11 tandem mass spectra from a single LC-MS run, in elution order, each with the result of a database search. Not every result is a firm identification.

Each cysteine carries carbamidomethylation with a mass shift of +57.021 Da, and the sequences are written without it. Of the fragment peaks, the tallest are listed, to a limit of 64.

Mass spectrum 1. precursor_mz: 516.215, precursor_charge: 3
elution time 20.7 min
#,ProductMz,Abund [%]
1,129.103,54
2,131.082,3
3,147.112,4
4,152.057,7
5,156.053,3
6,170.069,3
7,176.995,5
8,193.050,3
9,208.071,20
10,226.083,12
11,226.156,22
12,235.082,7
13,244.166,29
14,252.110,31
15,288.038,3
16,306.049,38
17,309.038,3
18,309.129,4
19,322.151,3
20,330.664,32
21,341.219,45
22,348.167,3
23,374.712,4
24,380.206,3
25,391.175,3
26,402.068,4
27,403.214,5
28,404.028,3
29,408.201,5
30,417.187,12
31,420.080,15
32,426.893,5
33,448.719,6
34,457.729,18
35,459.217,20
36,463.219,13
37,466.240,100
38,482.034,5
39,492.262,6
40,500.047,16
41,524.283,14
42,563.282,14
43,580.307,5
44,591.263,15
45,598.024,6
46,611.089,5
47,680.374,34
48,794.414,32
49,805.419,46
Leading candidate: no reliable match

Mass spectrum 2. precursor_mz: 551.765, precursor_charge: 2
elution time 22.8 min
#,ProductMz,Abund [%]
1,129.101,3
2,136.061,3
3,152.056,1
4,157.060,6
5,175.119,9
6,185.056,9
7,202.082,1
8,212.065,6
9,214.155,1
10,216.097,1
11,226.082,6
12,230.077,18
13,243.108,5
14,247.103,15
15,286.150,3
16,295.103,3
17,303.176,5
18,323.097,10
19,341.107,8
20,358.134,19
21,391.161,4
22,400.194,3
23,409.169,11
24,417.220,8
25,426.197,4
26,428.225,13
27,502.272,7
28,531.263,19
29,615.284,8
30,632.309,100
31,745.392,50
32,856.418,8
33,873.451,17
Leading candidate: no confident match

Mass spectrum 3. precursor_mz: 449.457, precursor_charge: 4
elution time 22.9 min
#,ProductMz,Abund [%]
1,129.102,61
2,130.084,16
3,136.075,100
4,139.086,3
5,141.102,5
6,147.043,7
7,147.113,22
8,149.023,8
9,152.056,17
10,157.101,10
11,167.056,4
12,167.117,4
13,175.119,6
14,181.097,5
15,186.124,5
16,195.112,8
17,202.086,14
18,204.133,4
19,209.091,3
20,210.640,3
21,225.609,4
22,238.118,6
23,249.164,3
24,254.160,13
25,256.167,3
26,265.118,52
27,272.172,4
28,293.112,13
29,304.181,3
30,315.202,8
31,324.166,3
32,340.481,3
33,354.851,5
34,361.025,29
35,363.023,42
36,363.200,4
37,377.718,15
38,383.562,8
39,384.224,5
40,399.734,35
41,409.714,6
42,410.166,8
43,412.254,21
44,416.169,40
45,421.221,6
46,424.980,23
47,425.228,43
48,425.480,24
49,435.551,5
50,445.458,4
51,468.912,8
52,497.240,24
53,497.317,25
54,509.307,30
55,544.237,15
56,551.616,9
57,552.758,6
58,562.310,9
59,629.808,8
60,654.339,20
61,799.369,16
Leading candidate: YEPSDKDRQS[Phospho]PPPAK
How sure: about even, 60%
Other possibilities: YEPS[Phospho]DKDRQSPPPAK (less likely, 30%)
Organism: Homo sapiens
Labelled peaks, assuming the first: 147.113 [y1] | 315.202 [y3] | 412.254 [y4] | 509.307 [y5] | 293.112 [b2] | 129.102 [y1-H2O] | 130.084 [y1-NH3] | 654.339 [y12-H3PO4++] | 265.118 [a2] | 363.200 [PPPA internal] | 136.075 [imm(Y)]

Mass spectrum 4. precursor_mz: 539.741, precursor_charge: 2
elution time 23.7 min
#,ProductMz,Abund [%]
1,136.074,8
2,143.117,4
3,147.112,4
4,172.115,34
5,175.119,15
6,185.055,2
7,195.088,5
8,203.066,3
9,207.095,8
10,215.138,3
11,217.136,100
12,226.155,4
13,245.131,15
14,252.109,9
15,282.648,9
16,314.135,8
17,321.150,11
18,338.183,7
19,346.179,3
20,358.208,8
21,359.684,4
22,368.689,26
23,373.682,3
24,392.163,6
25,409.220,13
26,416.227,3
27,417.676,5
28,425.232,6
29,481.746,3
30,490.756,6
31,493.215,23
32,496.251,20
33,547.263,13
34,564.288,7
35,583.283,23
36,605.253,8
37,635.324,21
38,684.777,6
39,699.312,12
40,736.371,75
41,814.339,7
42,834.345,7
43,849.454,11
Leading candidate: unassigned

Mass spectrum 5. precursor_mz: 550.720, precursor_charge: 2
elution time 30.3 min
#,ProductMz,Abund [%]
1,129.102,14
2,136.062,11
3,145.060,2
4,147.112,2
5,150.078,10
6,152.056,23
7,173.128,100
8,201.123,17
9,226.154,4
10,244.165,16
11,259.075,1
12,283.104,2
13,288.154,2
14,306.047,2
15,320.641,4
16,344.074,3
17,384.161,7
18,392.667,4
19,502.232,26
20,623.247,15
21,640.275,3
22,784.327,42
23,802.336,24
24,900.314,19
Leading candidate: no peptide assigned

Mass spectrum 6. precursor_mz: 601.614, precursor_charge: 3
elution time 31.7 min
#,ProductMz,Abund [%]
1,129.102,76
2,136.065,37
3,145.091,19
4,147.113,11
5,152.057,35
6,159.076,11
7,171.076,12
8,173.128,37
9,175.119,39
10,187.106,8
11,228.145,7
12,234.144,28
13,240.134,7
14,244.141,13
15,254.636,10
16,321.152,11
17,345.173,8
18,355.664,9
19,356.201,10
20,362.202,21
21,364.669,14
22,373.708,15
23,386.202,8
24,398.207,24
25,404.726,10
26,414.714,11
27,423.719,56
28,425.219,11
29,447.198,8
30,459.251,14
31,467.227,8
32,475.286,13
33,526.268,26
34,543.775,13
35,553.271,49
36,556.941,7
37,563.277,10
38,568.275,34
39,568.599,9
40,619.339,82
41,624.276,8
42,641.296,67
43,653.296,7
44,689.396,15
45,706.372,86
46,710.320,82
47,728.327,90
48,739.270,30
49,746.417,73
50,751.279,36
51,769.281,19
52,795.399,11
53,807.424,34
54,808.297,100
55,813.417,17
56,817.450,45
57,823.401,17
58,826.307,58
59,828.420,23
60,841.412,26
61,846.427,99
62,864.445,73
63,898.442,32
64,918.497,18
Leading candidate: RAQS[Phospho]TDSLGTSGSLQSK
How sure: more likely than not, 80%
Other possibilities: RAQST[Phospho]DSLGTSGSLQSK (less likely, 15%)
Organism: Homo sapiens
Labelled peaks, assuming the first: 147.113 [y1] | 234.144 [y2] | 362.202 [y3] | 475.286 [y4] | 619.339 [y6] | 706.372 [y7] | 807.424 [y8] | 864.445 [y9] | 228.145 [b2] | 356.201 [b3] | 739.270 [b6] | 826.307 [b7] | 129.102 [y1-H2O] | 345.173 [y3-NH3] | 846.427 [y9-H2O] | 423.719 [y9-H2O++] | 425.219 [b4-H3PO4] | 526.268 [b5-H3PO4] | 641.296 [b6-H3PO4] | 321.152 [b6-H3PO4++] | 728.327 [b7-H3PO4] | 808.297 [b7-H2O] | 364.669 [b7-H3PO4++] | 841.412 [b8-H3PO4] | 898.442 [b9-H3PO4] | 159.076 [GT internal] | 386.202 [GSLQ internal]

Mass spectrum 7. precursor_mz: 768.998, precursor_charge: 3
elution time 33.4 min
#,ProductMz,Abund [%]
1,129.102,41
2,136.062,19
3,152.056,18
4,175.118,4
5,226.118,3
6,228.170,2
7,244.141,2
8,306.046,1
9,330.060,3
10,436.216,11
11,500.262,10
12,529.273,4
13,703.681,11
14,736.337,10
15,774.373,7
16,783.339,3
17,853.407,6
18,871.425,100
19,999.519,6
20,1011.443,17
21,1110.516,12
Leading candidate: SRS[Phospho]GSS[Phospho]QELDVKPSASPQER
How sure: less likely, 30%
Other possibilities: SRS[Phospho]GS[Phospho]SQELDVKPSASPQER (less likely, 30%); SRSGS[Phospho]S[Phospho]QELDVKPSASPQER (less likely, 25%)
Organism: Homo sapiens
Labelled peaks, assuming the first: 175.118 [y1] | 529.273 [y4] | 774.373 [y7] | 871.425 [y8] | 436.216 [y8++] | 999.519 [y9] | 500.262 [y9++] | 244.141 [b2] | 853.407 [y8-H2O] | 736.337 [prec-H3PO4+++] | 226.118 [PQ internal] | 228.170 [VK internal]

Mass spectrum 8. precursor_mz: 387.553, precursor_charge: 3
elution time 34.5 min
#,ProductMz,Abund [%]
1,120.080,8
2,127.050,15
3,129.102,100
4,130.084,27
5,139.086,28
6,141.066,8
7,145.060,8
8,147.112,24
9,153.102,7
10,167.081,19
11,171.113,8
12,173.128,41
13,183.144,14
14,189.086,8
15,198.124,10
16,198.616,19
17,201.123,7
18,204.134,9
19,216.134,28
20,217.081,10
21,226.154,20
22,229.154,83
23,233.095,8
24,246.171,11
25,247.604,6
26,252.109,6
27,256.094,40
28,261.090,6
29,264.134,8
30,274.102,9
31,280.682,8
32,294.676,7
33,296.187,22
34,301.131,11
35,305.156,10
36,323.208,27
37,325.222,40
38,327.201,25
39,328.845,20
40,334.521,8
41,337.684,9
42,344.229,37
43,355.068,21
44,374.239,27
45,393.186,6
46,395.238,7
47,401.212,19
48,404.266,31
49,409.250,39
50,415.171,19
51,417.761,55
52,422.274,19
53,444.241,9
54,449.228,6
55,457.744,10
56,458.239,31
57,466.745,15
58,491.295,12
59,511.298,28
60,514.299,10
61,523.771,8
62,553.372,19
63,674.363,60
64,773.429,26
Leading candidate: unknown

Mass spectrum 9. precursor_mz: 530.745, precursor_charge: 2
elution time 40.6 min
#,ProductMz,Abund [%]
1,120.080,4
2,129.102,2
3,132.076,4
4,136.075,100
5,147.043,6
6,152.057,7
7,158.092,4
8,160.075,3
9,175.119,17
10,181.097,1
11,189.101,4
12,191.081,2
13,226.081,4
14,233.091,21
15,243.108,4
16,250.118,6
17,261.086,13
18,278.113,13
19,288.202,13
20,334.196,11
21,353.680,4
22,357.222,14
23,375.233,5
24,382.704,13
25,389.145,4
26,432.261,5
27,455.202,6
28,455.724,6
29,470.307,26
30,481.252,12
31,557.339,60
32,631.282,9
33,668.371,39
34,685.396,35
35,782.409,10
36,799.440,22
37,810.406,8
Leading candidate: YNQSIS[Phospho]LR
How sure: almost certain, 98%
Other possibilities: nothing close
Chemical formula: C42H70N13O17P
Intensity explained: 65%
Bond coverage: 4 of 7
Organism: Homo sapiens
Labelled peaks: 175.119 [y1] | 288.202 [y2] | 455.202 [y3] | 278.113 [b2] | 158.092 [y1-NH3] | 357.222 [y3-H3PO4] | 470.307 [y4-H3PO4] | 557.339 [y5-H3PO4] | 685.396 [y6-H3PO4] | 799.440 [y7-H3PO4] | 261.086 [b2-NH3] | 389.145 [b3-NH3] | 250.118 [a2] | 243.108 [NQ internal] | 136.075 [imm(Y)]

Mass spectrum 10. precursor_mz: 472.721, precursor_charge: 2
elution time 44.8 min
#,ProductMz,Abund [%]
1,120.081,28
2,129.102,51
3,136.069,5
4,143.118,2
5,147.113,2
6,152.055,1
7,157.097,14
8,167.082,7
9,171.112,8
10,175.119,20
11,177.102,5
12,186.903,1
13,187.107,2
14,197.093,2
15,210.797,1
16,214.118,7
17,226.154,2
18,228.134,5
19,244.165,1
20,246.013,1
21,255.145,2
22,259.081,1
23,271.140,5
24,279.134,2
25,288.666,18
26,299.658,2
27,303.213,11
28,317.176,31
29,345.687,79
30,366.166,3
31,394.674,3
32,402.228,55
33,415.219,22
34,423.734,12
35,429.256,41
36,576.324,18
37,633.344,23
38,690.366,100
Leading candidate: none found

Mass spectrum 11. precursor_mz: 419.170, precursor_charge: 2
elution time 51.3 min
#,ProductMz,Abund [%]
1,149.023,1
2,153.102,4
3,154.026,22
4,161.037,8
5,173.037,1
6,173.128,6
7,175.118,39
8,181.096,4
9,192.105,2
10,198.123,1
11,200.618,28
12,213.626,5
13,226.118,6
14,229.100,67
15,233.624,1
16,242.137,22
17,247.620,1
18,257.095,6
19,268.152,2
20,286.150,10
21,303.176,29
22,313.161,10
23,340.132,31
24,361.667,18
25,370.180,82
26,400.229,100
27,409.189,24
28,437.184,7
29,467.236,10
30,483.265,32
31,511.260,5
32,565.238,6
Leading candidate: no reliable match

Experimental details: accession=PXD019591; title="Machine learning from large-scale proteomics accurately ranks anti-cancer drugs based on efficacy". Species sampled: Homo sapiens. Sample details: material: cancer cell line. Digestion of the proteins employed trypsin. Data acquired on Q Exactive Plus.